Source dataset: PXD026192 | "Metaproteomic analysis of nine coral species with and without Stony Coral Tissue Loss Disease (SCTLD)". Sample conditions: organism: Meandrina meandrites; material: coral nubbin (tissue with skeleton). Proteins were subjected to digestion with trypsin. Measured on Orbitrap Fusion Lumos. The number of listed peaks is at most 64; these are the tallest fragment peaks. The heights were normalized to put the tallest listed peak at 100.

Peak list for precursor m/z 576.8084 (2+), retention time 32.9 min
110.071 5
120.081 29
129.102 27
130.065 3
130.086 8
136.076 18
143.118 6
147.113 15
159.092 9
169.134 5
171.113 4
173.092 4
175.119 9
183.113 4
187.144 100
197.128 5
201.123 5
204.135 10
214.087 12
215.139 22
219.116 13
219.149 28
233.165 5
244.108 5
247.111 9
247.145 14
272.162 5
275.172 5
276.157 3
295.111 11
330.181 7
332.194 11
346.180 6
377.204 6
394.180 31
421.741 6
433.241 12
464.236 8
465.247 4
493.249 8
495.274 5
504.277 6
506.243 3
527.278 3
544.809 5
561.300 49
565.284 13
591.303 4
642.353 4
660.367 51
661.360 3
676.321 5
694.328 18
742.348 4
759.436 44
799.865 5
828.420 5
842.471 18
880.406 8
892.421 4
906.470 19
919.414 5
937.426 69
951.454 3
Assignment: VFM[Oxidation]VVGATGAGK - very strong, 99%
Modifications: oxidation on M3
Precursor error: +1.2 ppm
Matched intensity: 53%
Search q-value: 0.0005
Stretches of unproven order: none
What each peak is: y1 at 147.113; y2 at 204.135; y3 at 275.172; y4 at 332.194; y5 at 433.241; y6 at 504.277; y7 at 561.300; y8 at 660.367; y9 at 759.436; y10 at 906.470; y11^2 at 527.278; b2 at 247.145; b3 at 394.180; b4 at 493.249; y1-H2O at 129.102; y1-NH3 at 130.086; y8-H2O at 642.353; y10-CH4SO at 842.471; y11-CH4SO^2 at 495.274; b3-CH4SO at 330.181; a2 at 219.149; parent-CH4SO^2 at 544.809; internal AT at 173.092; internal M[Oxidation]V-CO at 219.116; internal M[Oxidation]V at 247.111; internal FM[Oxidation] at 295.111; internal M[Oxidation]VV at 346.180; immonium F at 120.081